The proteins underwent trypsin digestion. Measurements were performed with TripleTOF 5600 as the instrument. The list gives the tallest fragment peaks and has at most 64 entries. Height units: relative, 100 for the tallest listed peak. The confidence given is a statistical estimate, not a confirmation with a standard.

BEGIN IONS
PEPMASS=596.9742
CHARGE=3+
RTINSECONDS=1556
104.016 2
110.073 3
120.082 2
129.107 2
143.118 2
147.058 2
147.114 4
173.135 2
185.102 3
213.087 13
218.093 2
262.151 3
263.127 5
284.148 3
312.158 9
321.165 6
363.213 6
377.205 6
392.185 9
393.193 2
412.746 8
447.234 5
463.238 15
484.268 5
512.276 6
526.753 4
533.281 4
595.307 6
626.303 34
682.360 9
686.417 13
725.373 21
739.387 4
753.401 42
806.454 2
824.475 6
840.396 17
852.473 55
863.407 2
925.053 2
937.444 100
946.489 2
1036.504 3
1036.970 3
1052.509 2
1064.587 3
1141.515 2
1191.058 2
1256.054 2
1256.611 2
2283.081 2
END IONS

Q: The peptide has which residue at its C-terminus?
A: Lysine, K.

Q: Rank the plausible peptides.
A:
1) GFGHIGIAVPDVYAAC[+71.0371]K (99%)

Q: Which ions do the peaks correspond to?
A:
mz,ion
147.114,y1+
321.165,y2+
463.238,y4+
626.303,y5+
725.373,y6+
840.396,y7+
937.444,y8+
1036.504,y9+
682.360,b7+
753.401,b8+
377.205,b8++
852.473,b9+
824.475,a9+
213.087,PD internal
312.158,VPD internal
110.073,imm(H)
120.082,imm(F)

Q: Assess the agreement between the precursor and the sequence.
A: That is an error of -1.2 ppm, since the calculated m/z is 596.9749.

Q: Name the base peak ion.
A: At m/z 937.444 the ion is y8+, which denotes the last 8 residues (PDVYAACK), charge 1+.

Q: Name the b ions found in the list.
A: b7, b8 and b9.